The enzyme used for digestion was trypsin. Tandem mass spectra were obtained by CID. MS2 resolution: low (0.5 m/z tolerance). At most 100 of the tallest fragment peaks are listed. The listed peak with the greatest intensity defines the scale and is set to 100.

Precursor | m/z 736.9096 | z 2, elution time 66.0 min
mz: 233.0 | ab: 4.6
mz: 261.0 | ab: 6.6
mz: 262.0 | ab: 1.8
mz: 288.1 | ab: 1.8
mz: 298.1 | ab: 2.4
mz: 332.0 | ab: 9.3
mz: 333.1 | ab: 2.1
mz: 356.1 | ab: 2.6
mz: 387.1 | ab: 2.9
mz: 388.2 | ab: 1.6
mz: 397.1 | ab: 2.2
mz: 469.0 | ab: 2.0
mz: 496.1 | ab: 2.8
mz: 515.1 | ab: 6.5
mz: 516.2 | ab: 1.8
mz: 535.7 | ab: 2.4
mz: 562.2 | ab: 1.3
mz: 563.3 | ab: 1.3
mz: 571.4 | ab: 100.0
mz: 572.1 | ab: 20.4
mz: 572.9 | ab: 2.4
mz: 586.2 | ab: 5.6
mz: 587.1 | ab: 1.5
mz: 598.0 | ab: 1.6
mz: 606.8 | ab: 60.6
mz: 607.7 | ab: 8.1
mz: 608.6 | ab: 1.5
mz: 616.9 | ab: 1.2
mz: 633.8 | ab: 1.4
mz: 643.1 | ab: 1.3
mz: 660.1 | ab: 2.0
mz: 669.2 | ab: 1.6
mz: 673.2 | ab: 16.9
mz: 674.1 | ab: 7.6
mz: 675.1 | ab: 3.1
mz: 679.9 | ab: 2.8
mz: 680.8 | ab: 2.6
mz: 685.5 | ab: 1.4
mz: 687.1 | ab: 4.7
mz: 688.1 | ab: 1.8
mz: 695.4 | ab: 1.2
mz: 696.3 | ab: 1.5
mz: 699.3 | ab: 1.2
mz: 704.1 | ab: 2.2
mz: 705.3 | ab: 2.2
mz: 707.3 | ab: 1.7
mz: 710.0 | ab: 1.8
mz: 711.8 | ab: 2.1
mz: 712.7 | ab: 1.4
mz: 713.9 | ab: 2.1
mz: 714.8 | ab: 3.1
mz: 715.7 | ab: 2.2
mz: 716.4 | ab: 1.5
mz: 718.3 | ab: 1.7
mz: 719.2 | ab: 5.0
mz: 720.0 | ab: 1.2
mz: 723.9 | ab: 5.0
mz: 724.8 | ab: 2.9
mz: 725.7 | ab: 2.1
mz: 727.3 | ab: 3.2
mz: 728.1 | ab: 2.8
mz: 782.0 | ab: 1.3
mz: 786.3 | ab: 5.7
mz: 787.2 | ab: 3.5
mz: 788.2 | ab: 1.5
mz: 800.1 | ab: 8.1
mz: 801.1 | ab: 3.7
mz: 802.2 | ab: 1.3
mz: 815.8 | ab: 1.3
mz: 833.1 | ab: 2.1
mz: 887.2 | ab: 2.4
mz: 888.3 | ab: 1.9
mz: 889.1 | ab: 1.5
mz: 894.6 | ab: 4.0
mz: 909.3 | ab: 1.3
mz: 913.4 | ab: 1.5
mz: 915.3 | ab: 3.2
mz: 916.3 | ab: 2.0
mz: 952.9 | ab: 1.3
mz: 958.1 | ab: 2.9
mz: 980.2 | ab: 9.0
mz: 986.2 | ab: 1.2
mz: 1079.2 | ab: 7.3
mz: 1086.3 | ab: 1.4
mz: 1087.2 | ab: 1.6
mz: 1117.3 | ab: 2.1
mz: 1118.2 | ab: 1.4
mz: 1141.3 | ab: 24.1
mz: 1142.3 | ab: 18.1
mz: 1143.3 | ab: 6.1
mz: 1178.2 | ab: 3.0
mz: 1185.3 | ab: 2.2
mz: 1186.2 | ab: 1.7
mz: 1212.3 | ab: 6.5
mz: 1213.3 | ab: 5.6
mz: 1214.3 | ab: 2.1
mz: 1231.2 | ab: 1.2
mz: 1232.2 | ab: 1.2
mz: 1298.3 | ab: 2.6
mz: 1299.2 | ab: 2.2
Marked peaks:
ion	m/z
a2	233.0
b2	261.0
b3	332.0
y3	387.1
y4	515.1
y4 isotope	516.2
y10 2+	571.4
y5	586.2
y5 isotope	587.1
y11 2+	606.8
y6	673.2
y6 isotope	674.1
b6	687.1
b6 isotope	688.1
y7	786.3
y7 isotope	787.2
b7	800.1
b7 isotope	801.1
b8	887.2
y8	915.3
y8 isotope	916.3
y10	1141.3
y10 isotope	1142.3
b11	1185.3
b11 isotope	1186.2
Plausible peptides:
  LFAPEEISAQVLR: high
Modified residues: none
Molecular formula: C67H109N17O20
Theoretical neutral mass: 1471.8035 Da
Precursor error: +0.8 ppm
Intensity explained: 60%
Bonds covered: 9 of 12
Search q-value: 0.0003
Precursor neutral mass: 1471.805 Da